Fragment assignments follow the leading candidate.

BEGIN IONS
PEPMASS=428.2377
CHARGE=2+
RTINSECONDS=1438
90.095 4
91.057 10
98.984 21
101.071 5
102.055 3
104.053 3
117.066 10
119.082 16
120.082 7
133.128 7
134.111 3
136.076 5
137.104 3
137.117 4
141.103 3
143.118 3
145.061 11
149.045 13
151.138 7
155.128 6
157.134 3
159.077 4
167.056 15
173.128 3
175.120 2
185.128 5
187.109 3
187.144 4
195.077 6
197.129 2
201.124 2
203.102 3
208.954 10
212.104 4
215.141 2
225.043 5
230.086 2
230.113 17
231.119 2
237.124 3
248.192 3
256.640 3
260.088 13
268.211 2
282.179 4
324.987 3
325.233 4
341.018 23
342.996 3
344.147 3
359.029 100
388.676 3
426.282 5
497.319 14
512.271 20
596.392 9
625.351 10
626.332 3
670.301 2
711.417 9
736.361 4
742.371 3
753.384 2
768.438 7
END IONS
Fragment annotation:
| m/z | ion |
|---|---|
| 155.128 | y1 |
| 268.211 | y2 |
| 325.233 | y3 |
| 426.282 | y4 |
| 497.319 | y5 |
| 596.392 | y6 |
| 711.417 | y7 |
| 768.438 | y8 |
| 145.061 | b2 |
| 260.088 | b3 |
| 137.117 | y1-H2O |
| 117.066 | a2 |
Proposed peptide: SGDVATGLK[+8.0142]
Confidence: 0.99
Chemical formula: C29[13C]6H62N8[15N]2O14; Bond coverage: 8 of 8; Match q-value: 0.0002; Source protein: Tetratricopeptide repeat protein 27 (TTC27, Q6P3X3); Residues: 683-691; Protein's organism: Homo sapiens; Order taken from the database: none

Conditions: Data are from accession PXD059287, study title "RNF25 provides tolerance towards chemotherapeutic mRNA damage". Material from Homo sapiens was analysed. Conditions of this sample: strain: HAP1; material: cells; dose: 5 µM; time: 4 hours; extract: diGly (ubiquitin remnant) peptide enrichment. Proteins were cut into peptides with trypsin. Fragmentation: HCD; instrument: Q Exactive Plus.